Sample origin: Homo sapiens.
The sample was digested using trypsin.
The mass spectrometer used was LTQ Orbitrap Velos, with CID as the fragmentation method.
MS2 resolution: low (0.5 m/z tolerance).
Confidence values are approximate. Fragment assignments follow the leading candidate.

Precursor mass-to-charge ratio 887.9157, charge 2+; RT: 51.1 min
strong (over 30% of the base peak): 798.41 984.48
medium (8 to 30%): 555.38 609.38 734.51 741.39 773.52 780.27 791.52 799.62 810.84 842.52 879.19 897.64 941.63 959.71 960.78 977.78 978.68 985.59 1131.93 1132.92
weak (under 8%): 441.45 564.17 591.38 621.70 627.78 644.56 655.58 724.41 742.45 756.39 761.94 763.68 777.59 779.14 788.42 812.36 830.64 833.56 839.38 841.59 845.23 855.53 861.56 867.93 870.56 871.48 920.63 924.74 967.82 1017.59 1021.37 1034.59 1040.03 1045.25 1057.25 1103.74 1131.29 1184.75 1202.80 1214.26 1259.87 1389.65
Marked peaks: 441.45 y3, 555.38 y4, 741.39 y6, 798.41 y7, 897.64 y8, 984.48 y9, 1131.93 y10, 1259.87 y11, 644.56 b6, 791.52 b7, 977.78 b9, 1034.59 b10, 724.41 y6-NH3, 773.52 b7-H2O, 861.56 b8-NH3, 959.71 b9-H2O, 1017.59 b10-NH3, 1103.74 b11-H2O, 1202.80 b12-H2O, 879.19 prec-H2O++, 742.45 y6 isotope, 960.78 b9-H2O isotope, 985.59 y9 isotope, 1132.92 y10 isotope
Hits: {"SLGEEQFSVGSVNFM(+15.99)K": "99%"}
Chemical formula: C77H119N19O27S; Calculated monoisotopic mass: 1773.8244 Da; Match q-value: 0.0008